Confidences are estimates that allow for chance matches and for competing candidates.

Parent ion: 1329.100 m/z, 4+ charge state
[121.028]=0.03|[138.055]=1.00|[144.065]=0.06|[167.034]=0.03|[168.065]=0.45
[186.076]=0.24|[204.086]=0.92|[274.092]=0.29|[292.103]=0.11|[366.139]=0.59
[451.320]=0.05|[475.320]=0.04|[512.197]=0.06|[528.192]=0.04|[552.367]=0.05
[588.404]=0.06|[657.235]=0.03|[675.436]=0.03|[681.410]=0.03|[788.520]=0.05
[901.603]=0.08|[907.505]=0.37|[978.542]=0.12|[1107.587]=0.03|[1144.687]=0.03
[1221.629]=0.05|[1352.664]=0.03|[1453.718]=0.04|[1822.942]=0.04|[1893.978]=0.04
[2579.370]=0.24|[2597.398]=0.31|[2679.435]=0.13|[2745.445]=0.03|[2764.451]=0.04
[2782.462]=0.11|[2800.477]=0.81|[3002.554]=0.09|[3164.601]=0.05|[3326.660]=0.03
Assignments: 451.320 y1 +K[TMTpro]; 552.367 y2 +T; 681.410 y3 +E; 907.505 y5 +PE; 978.542 y6 +A; 1107.587 y7 +E; 1221.629 y8 +N; 1352.664 y9 +M; 1453.718 y10 +T; 475.320 b2 +[TMTpro]-AV; 588.404 b3 +I; 675.436 b4 +S; 788.520 b5 +L; 901.603 b6 +L; 1144.687 b8 +NE; 138.055 HexNAc fragment; 144.065 HexNAc fragment; 168.065 HexNAc-2H2O; 186.076 HexNAc-H2O; 204.086 HexNAc; 274.092 NeuAc-H2O; 292.103 NeuAc; 366.139 HexHexNAc; 512.197 HexHexNAcFuc; 528.192 Hex2HexNAc; 657.235 HexHexNAcNeuAc; 2597.398 Y0; 2800.477 Y1
Potential peptides:
* [TMTpro]-AVISLLN[Glycan:HexNAc5Hex6Fuc1NeuAc2]ETMNEAPEETK[TMTpro] | highly likely, 90%
PTMs: a TMTpro tag on the N-terminus, an N-glycan of composition HexNAc5Hex6Fuc1NeuAc2 on N7 and a TMTpro tag on K18; Elemental formula: C204[13C]14H360N30[15N]4O113S; Theoretical neutral mass: 5312.3541 Da; Cleavages seen: 14 of 17; Measured neutral mass: 5312.371 Da

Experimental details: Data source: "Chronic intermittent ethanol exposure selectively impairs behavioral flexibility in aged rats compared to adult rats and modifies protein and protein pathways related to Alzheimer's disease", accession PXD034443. Origin (species): Rattus norvegicus. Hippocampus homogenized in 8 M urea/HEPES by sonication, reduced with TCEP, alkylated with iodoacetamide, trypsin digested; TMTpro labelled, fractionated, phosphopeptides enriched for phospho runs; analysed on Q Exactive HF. Sample conditions: material: hippocampus; time: aged (70 weeks old at start); tmt mix: ethanol gavage and water gavage rats; fraction: 20. The digesting enzyme was trypsin. Which instrument? Q Exactive HF.